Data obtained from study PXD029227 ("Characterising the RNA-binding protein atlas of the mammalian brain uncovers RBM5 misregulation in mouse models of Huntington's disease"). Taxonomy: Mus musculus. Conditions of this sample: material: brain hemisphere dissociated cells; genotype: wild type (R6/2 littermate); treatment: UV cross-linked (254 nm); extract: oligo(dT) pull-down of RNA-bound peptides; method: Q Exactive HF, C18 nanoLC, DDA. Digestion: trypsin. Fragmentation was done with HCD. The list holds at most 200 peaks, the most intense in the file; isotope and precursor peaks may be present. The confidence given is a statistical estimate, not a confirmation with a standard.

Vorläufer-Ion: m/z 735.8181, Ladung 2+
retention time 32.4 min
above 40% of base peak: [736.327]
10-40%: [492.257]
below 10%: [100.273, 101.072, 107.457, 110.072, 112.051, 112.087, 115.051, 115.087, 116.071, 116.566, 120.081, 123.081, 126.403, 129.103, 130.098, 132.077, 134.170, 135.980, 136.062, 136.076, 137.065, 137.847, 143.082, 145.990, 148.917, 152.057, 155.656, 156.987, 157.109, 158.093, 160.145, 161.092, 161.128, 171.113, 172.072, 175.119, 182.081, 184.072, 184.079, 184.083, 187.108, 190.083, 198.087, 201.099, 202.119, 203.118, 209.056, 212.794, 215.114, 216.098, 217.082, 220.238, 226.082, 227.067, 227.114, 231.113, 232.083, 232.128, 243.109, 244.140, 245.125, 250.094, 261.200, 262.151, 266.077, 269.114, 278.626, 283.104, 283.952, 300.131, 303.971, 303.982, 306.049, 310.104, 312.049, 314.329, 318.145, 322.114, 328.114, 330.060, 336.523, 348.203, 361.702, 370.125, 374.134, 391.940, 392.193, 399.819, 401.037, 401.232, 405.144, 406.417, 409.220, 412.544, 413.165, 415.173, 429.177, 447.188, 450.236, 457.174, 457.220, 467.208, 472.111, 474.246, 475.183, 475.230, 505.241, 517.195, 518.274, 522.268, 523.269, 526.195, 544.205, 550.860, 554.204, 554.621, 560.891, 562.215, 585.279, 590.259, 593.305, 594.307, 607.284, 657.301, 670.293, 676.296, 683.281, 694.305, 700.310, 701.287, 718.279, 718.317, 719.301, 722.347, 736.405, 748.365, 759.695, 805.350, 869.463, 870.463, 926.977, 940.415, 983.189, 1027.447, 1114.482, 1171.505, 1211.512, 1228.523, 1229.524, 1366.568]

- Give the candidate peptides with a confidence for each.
  NQGGSSW[Dioxidation]EAPYSR, 90%

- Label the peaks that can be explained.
  175.119 y1 +R
262.151 y2 +S
522.268 y4 +PY
593.305 y5 +A
722.347 y6 +E
940.415 y7 +W[Dioxidation]
1027.447 y8 +S
1114.482 y9 +S
1171.505 y10 +G
1228.523 y11 +G
243.109 b2 +NQ
300.131 b3 +G
157.109 y1-H2O
158.093 y1-NH3
244.140 y2-H2O
245.125 y2-NH3
505.241 y4-NH3
226.082 b2-NH3
283.104 b3-NH3
215.114 a2
101.072 Imm-Q
112.087 Imm-R-NH3
136.076 Imm-Y
523.269 y4 13C
594.307 y5 13C
1229.524 y11 13C